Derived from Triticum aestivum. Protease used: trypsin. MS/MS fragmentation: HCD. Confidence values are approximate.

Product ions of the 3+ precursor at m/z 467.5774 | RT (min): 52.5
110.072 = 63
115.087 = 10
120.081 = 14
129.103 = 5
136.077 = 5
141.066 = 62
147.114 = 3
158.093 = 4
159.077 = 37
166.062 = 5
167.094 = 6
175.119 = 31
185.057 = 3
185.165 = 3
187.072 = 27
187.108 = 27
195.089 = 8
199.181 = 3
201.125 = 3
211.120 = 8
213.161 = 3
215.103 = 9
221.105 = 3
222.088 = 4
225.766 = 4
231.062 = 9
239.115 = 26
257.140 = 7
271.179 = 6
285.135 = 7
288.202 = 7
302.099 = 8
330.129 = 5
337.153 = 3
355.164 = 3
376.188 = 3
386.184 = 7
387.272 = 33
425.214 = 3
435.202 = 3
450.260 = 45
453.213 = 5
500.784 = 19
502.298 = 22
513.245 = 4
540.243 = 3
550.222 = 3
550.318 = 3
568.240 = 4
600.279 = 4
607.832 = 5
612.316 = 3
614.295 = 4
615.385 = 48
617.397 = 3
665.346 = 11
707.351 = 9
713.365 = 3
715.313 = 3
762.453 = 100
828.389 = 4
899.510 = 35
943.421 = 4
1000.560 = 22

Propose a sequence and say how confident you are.
1. ADDVTHFLDVIR (firm, 99%)

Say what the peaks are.
H immonium at 110.072, F immonium at 120.081, y1-NH3 at 158.093, a2 at 159.077, y1 at 175.119, int(VI-CO) at 185.165, b2 at 187.072, int(DV-CO) at 187.108, int(VT) at 201.125, int(TH-CO) at 211.120, int(VI) at 213.161, int(DV) at 215.103, int(TH-H2O) at 221.105, int(DD) at 231.062, int(TH) at 239.115, int(HF-CO) at 257.140, y2-NH3 at 271.179, int(HF) at 285.135, y2 at 288.202, b3 at 302.099, int(DDV) at 330.129, int(FLD) at 376.188, int(THF) at 386.184, y3 at 387.272, y7^2+ at 450.260, int(DVTH) at 453.213, y8^2+ at 500.784, y4 at 502.298, int(HFLD) at 513.245, y9^2+ at 550.318, y10^2+ at 607.832, y5 at 615.385, y11^2+ at 665.346, y6 at 762.453, y7 at 899.510, y8 at 1000.560

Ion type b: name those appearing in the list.
b2 and b3.

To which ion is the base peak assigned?
The ion at m/z 762.453 is y6, corresponding to the last 6 residues (FLDVIR), charge 1+.

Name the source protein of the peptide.
Clathrin heavy chain (CFC21_077036, A0A9R1HU31), residues 1145 to 1156 (not unique: other genes encoding it, 2).